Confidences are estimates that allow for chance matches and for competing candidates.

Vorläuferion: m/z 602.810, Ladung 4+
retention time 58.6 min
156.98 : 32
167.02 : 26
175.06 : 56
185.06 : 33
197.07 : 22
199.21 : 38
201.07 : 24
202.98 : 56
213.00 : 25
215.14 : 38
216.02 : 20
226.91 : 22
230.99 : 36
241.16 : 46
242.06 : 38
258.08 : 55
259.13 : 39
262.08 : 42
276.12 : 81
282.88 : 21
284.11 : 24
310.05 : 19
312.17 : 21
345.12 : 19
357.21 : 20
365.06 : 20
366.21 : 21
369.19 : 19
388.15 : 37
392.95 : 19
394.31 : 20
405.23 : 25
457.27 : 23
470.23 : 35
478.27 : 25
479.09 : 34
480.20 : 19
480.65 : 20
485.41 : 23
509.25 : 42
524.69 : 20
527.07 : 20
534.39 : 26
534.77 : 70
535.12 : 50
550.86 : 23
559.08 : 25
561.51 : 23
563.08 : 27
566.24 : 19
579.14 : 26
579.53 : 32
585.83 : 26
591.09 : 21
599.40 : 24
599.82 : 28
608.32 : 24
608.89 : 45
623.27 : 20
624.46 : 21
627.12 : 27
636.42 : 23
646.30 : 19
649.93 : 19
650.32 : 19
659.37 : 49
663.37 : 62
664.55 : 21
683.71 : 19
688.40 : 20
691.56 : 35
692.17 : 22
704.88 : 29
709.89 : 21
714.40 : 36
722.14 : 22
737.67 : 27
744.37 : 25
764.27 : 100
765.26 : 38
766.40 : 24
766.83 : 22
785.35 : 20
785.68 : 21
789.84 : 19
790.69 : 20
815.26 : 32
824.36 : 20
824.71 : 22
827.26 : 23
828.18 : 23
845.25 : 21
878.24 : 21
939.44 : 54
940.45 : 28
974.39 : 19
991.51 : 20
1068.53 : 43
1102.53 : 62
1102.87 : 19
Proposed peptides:
#1 KLLEDRIAEFTTNLTEEEEK [99%]
Mods: none | Share of listed intensity explained: 24%
Peak labels: 764.27 y(6) | 276.12 y(2) | 534.77 b(9)^2 | 663.37 y(5) | 939.44 b(8) | 1068.53 b(9) | 765.26 y(6)+i | 470.23 b(8)^2 | 940.45 b(8)+i | 405.23 y(3) | 599.40 b(10)-H2O^2 or b(5) | 608.32 b(10)^2 | 827.26 y(14)^2 | 766.83 b(13)^2 | 664.55 y(5)+i | 991.51 y(8) | 649.93 b(11)-H2O^2 | 974.39 y(8)-NH3

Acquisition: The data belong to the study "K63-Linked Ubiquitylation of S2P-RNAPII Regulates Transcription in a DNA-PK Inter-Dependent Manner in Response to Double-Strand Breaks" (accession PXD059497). Sample source (organism): Homo sapiens. Sample details: strain: U2OS; material: cell lysate immunoprecipitate; treatment: untreated control; antibody: control IgG; extract: immunoprecipitation, on-bead digestion. Digestion enzyme: trypsin. Acquisition: HCD on Orbitrap Fusion Lumos. Fragments were measured at unit resolution, so match them within 0.5 m/z.